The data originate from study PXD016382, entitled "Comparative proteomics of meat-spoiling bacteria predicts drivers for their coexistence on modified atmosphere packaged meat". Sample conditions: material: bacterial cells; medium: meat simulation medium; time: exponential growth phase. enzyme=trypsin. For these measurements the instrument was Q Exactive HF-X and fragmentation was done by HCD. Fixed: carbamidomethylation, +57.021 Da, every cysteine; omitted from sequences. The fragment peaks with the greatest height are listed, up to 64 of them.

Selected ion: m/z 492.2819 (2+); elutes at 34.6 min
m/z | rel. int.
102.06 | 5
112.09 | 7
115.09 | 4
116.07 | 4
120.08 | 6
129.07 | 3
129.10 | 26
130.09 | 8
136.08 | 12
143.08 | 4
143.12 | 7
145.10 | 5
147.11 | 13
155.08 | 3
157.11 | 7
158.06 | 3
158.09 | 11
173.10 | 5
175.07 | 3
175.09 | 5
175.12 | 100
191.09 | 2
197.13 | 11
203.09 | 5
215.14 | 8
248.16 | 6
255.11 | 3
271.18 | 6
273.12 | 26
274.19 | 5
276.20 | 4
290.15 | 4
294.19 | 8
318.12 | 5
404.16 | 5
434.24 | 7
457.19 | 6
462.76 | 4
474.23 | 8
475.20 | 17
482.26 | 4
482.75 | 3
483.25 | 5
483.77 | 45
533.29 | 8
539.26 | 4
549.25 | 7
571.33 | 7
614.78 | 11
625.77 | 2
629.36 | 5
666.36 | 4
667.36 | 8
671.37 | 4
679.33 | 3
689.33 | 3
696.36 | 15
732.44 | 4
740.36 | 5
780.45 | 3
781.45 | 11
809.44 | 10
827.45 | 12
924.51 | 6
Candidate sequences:
- RGVGYYLR: 99%
Monoisotopic mass: 982.5348 Da; Mass error: +14.6 ppm; Intensity explained: 45%; Bonds covered: 5 of 7; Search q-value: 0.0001; Neutral mass: 982.549 Da; Order not fixed by the main ion series: G2-V3, G4-Y5
Annotated peaks: {"175.12": "y1", "483.77": "precursor-NH3++", "696.36": "b6", "827.45": "y7", "136.08": "immonium Y", "781.45": "a7", "158.09": "y1-NH3", "809.44": "b7", "533.29": "b5", "434.24": "y3-NH3", "112.09": "immonium R-NH3", "157.11": "y1-H2O", "271.18": "y2-NH3", "671.37": "y5", "679.33": "b6-NH3"}